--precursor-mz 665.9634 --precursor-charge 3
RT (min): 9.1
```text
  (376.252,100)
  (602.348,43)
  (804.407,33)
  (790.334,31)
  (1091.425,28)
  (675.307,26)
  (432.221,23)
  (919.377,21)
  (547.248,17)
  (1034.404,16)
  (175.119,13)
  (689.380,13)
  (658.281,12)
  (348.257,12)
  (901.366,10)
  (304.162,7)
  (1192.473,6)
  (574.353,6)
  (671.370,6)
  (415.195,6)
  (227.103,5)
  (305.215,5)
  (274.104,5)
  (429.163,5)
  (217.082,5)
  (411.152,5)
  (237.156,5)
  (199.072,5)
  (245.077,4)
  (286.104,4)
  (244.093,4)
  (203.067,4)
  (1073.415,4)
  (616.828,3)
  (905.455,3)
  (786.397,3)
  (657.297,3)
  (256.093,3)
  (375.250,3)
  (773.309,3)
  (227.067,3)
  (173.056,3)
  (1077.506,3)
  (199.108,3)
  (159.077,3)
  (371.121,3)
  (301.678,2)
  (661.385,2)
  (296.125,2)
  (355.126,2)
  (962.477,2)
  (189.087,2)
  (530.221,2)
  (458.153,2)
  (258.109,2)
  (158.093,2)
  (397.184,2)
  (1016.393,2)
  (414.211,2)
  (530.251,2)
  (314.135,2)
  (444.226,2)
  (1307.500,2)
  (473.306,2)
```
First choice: (tmtpro)-APESDTGDEDQDQER (99%)
Matched intensity: 94%
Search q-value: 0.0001
From protein: Erythrocyte membrane protein band 4.1 like 1 (Epb41l1, E9PV14)
Position in protein: 1252-1266
Residues whose order the peaks leave open: none
Fragment assignments: y1 175.12, y2 304.16, y3 432.22, y4 547.25, y5 675.31, y6 790.33, y7 919.38, y8 1034.40, y9 1091.43, y10 1192.47, y11 1307.50, b1 376.25, b2 473.31, b3 602.35, b4 689.38, b5 804.41, b6 905.46, b7 962.48, b8 1077.51, y1-NH3 158.09, y3-H2O 414.21, y3-NH3 415.20, y4-NH3 530.22, y5-H2O 657.30, y5-NH3 658.28, y6-NH3 773.31, y7-H2O 901.37, y8-H2O 1016.39, y9-H2O 1073.42, b4-H2O 671.37, b5-H2O 786.40, a1 348.26, a3 574.35, a4 661.39, internal-TG 159.08, internal-GD 173.06, internal-ES-CO 189.09, internal-ES-H2O 199.07, internal-PE-CO 199.11, internal-SD 203.07, internal-ES 217.08, internal-DE-H2O 227.07, internal-PE 227.10, internal-DQ 244.09, internal-DE 245.08, internal-DTG-H2O 256.09, internal-QE 258.11, internal-DTG 274.10, internal-PES-H2O 296.13, internal-PES 314.14, internal-PESD 429.16, cleaved tag 305.22

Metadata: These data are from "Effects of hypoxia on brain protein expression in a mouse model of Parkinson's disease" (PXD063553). Sample from Mus musculus. The study tests whether chronic continuous hypoxia (11% oxygen) prevents neurodegeneration in a mouse Parkinson's disease model made by intrastriatal injection of alpha-synuclein preformed fibrils, with alpha-synuclein monomer as the control. Substantia nigra proteomes and phosphoproteomes from four groups (monomer or fibril injection, each under normoxia or hypoxia) were quantified by TMTpro multiplexing. Sample conditions: strain: C57BL/6J; material: substantia nigra; extract: phosphopeptide enrichment (Fe-NTA); method: TMTpro multiplex, Orbitrap LC-MS/MS; mixed conditions: alpha-synuclein monomer or preformed fibril injection, normoxia (21% oxygen) or hypoxia (11% oxygen). The proteins underwent trypsin digestion. Fragmented by HCD.